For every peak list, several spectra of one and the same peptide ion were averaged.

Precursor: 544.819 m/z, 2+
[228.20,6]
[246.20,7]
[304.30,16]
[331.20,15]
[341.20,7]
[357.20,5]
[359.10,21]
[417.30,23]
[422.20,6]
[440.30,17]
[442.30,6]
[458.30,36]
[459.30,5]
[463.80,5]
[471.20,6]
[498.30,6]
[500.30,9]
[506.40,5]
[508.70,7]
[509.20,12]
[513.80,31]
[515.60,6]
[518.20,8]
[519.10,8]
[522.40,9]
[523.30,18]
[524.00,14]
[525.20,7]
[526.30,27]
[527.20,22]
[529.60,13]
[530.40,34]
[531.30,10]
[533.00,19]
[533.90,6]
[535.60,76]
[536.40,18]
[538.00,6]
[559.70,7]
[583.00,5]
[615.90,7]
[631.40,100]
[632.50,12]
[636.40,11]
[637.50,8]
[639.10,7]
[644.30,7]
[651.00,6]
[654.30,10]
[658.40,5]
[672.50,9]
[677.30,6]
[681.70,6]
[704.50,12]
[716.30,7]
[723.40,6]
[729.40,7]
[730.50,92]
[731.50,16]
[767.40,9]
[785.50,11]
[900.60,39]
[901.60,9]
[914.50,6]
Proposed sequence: TSGLVTLLER
Certainty: 99%
Next best: -
Modified residues: none; Elemental formula: C47H85N13O16; Theoretical neutral mass: 1087.6237 Da; Protein match: Mitotic spindle checkpoint component mad3 (mad3, O59767); Position in protein: 93-102; Organism: Schizosaccharomyces pombe; Order taken from the database: T1-S2
Peak labels:
228.20	b3-18
246.20	b3
304.30	y2
331.20	a4
341.20	b4-18
359.10	b4
417.30	y3
440.30	b5-18
458.30	b5
459.30	b5 iso1
530.40	y4
531.30	y4 iso1
535.60	precursor-18(2+)
631.40	y5
632.50	y5 iso1
672.50	b7
730.50	y6
731.50	y6 iso1
785.50	b8
900.60	y8
901.60	y8 iso1
914.50	b9

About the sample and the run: The sample under study is from Schizosaccharomyces pombe. Fragmentation was done with CID. Fragments were measured at unit resolution, so match them within 0.5 m/z.